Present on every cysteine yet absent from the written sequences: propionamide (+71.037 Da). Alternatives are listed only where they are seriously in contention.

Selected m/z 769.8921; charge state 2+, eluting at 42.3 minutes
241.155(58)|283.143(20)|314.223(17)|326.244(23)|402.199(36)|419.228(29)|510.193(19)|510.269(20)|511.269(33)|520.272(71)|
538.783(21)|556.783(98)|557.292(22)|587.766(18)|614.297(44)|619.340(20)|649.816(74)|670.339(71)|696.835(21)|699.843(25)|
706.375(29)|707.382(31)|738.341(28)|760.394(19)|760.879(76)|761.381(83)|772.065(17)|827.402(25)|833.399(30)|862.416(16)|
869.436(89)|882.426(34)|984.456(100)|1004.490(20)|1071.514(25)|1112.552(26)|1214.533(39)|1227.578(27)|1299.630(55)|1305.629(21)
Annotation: y9 = 984.456 | y10++ = 556.783 | y8 = 869.436 | prec-NH3++ = 761.381 | prec-H2O++ = 760.879 | y12++ = 649.816 | y5 = 520.272 | b6 = 670.339 | b2 = 241.155 | y11++ = 614.297 | y4-NH3 = 402.199 | b7 = 833.399 | y7 = 706.375 | y4 = 419.228 | y11 = 1227.578 | y10 = 1112.552 | b13++ = 696.835 | b12 = 1305.629 | y6 = 619.340
Suggested sequence: (fo)-IVADKDYSVTANSK, moderate, 80%

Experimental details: Sample species: Homo sapiens. Sample conditions: material: cerebral cortex; clinical group: chronic traumatic encephalopathy; extract: sarkosyl-insoluble fraction. The protein sample was treated with trypsin for digestion. For these measurements the instrument was timsTOF Pro.